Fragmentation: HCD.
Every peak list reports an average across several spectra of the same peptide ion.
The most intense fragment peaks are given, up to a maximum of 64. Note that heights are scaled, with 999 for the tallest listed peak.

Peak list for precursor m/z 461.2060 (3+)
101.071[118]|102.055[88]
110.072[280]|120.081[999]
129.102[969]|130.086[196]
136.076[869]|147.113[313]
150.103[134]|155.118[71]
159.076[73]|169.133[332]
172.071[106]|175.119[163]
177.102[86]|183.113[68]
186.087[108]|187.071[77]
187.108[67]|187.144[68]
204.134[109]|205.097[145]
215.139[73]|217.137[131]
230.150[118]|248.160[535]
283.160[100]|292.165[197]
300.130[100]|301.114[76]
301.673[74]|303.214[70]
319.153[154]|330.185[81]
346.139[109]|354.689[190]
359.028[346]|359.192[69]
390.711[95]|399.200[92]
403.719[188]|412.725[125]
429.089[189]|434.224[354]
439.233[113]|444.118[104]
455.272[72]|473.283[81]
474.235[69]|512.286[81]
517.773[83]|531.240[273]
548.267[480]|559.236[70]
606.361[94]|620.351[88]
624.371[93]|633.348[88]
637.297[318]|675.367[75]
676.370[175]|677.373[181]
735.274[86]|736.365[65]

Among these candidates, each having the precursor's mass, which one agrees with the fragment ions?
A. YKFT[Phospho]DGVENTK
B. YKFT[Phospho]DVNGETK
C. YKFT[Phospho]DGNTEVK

B
Matched b and y ions per candidate: 5 for A, 7 for B and 4 for C.

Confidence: confident, 99%
Fragment annotation: 120.081 is F immonium, 129.102 is y1-H2O, 136.076 is Y immonium, 248.160 is y2, 548.267 is y5, 434.224 is y4, 637.297 is b5-H3PO4, 147.113 is y1, 531.240 is y5-NH3, 292.165 is b2, 130.086 is y1-NH3, 319.153 is b5-H3PO4^2+, 230.150 is y2-H2O, 439.233 is b3, 172.071 is int(NG), 444.118 is int(FT[Phospho]D), 102.055 is E immonium, 735.274 is b5, 187.071 is int(GE), 301.114 is int(NGE), 159.076 is int(GE-CO), 359.192 is y3-H2O, 736.365 is b6-H3PO4